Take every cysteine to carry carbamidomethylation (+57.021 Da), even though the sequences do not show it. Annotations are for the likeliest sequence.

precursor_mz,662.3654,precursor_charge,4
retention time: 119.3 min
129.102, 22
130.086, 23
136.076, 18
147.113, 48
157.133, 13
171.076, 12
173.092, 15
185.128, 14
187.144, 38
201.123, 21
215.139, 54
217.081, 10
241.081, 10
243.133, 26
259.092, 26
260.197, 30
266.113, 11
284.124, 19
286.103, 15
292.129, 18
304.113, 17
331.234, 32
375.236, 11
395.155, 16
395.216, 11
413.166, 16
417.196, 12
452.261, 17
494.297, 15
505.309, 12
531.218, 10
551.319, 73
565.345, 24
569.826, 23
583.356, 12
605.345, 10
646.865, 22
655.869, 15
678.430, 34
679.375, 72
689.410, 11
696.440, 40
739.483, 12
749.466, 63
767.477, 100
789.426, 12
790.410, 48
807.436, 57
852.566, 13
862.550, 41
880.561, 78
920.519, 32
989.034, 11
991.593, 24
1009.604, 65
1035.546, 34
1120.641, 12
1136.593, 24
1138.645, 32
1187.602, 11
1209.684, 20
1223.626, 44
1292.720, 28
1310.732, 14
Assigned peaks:
| m/z | ion |
|---|---|
| 147.113 | y1 |
| 260.197 | y2 |
| 331.234 | y3 |
| 494.297 | y4 |
| 551.319 | y5 |
| 679.375 | y6 |
| 807.436 | y7 |
| 920.519 | y8 |
| 1035.546 | y9 |
| 1136.593 | y10 |
| 1223.626 | y11 |
| 243.133 | b2 |
| 583.356 | b5 |
| 696.440 | b6 |
| 767.477 | b7 |
| 880.561 | b8 |
| 1009.604 | b9 |
| 505.309 | b9^2 |
| 1138.645 | b10 |
| 569.826 | b10^2 |
| 1209.684 | b11 |
| 605.345 | b11^2 |
| 1310.732 | b12 |
| 655.869 | b12^2 |
| 129.102 | y1-H2O |
| 130.086 | y1-NH3 |
| 790.410 | y7-NH3 |
| 452.261 | b4-H2O |
| 565.345 | b5-H2O |
| 678.430 | b6-H2O |
| 749.466 | b7-H2O |
| 375.236 | b7-H2O^2 |
| 862.550 | b8-H2O |
| 991.593 | b9-H2O |
| 1120.641 | b10-H2O |
| 1292.720 | b12-H2O |
| 646.865 | b12-H2O^2 |
| 215.139 | a2 |
| 739.483 | a7 |
| 852.566 | a8 |
| 157.133 | internal-IA-CO |
| 173.092 | internal-AT |
| 185.128 | internal-IA |
| 201.123 | internal-LS |
| 217.081 | internal-TD |
| 241.081 | internal-EE-H2O |
| 259.092 | internal-EE |
| 286.103 | internal-STD-H2O |
| 292.129 | internal-GYA |
| 304.113 | internal-STD |
| 417.196 | internal-LSTD |
| 136.076 | Y immonium |
Best match: EIARLLALEEATLSTDLQQGYALK, very high
Modifications: none; Calculated monoisotopic mass: 2645.4276 Da; Share of listed intensity explained: 90%; Bonds covered: 20 of 23; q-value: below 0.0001; Neutral mass: 2645.432 Da; Order not fixed by the main ion series: E1-I2, A3-L5

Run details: Proteins were proteolysed with trypsin. Tandem mass spectra were obtained on Orbitrap Exploris 480 by means of HCD fragmentation.